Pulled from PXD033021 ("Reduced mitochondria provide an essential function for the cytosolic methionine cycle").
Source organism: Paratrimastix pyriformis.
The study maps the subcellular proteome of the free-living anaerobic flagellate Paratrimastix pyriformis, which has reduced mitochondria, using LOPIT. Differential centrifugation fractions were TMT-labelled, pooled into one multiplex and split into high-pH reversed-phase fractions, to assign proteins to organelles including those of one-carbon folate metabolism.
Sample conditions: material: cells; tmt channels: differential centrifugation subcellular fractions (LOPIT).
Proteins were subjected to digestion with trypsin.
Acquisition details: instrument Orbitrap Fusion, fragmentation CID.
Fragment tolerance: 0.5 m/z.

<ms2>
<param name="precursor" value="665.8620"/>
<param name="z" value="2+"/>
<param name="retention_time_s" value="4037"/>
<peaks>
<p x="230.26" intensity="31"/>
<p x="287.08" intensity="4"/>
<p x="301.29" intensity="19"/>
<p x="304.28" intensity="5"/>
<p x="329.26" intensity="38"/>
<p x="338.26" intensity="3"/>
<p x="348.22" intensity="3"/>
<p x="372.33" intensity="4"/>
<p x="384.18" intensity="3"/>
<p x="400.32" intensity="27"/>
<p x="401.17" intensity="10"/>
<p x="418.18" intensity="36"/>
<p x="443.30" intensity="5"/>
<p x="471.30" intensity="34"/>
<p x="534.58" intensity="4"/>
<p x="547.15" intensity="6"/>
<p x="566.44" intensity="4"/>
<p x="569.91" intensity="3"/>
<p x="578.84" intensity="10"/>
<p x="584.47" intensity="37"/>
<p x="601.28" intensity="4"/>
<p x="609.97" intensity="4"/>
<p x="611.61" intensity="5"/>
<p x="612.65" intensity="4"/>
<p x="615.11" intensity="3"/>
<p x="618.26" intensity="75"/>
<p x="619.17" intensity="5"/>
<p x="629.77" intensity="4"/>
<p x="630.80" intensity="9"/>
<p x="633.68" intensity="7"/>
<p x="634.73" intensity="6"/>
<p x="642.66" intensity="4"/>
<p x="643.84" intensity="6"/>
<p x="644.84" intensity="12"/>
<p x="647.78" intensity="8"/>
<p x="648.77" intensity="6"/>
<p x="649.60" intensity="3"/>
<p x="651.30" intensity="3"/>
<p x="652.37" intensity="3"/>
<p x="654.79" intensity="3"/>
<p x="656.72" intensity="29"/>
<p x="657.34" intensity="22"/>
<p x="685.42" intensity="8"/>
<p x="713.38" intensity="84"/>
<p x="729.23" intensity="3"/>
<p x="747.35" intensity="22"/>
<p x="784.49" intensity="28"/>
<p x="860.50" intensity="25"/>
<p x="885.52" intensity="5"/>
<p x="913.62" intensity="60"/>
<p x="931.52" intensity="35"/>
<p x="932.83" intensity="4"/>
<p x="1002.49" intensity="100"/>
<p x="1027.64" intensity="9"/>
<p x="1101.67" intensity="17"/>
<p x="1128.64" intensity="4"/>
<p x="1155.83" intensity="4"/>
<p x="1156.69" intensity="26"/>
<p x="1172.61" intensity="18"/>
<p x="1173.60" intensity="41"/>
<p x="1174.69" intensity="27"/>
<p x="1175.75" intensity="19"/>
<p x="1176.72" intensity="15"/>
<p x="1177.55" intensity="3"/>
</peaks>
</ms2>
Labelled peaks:
- 287.08: y2-NH3
- 301.29: a1
- 304.28: y2
- 329.26: b1
- 372.33: a2
- 400.32: b2
- 418.18: y3
- 443.30: a3
- 471.30: b3
- 547.15: y4
- 566.44: b4-H2O
- 584.47: b4
- 601.28: y5-NH3
- 618.26: y5
- 619.17: y5 isotope
- 656.72: prec-H2O 2+
- 685.42: a5
- 713.38: b5
- 747.35: y6
- 784.49: b6
- 860.50: y7
- 885.52: a7
- 913.62: b7
- 931.52: y8
- 1002.49: y9
- 1027.64: b8
- 1128.64: a9
- 1156.69: b9
Candidates:
- [TMT6plex]-VAALEAENER: 99%
Molecular formula: C53[13C]4H96N15[15N]O20; Calculated mass: 1329.7091 Da; Error: +0.2 ppm; Matched intensity: 69%; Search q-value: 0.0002; Protein's organism: Paratrimastix pyriformis